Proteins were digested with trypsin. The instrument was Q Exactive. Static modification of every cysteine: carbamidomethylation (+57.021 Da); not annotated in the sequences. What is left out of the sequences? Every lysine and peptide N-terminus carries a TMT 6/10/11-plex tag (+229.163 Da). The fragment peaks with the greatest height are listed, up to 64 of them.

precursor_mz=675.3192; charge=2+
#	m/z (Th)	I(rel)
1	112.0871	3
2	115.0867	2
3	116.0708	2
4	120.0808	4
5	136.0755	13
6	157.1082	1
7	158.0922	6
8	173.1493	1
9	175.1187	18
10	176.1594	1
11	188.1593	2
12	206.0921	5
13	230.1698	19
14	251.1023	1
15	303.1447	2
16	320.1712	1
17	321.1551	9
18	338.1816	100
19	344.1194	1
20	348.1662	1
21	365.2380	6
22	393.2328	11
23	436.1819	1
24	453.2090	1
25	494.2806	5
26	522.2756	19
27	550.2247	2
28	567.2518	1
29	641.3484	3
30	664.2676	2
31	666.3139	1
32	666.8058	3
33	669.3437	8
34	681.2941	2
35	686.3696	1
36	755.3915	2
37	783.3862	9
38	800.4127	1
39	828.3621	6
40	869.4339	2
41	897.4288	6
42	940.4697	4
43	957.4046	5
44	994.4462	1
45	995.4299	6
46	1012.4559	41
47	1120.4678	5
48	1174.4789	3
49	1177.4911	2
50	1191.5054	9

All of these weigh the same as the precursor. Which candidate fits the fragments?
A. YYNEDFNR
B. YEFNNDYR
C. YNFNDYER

Option: B; peptide: YEFNNDYR. Ion types: b and y; matched: 3 for A, 13 for B and 3 for C.

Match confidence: 0.99
Explained peaks:
immonium R-NH3: 112.0871
immonium F: 120.0808
immonium Y: 136.0755
y1-H2O: 157.1082
y1-NH3: 158.0922
y1: 175.1187
intact tag: 230.1698
y2-H2O: 320.1712
y2-NH3: 321.1551
y2: 338.1816
internal NND: 344.1194
a1: 365.2380
b1: 393.2328
y3-NH3: 436.1819
y3: 453.2090
a2: 494.2806
b2: 522.2756
y4-NH3: 550.2247
y4: 567.2518
a3: 641.3484
y5-NH3: 664.2676
p-H2O(2+): 666.3139
p-NH3(2+): 666.8058
b3: 669.3437
y5: 681.2941
a4: 755.3915
b4: 783.3862
y6: 828.3621
a5: 869.4339
b5: 897.4288
y7: 957.4046
b6-H2O: 994.4462
b6-NH3: 995.4299
b6: 1012.4559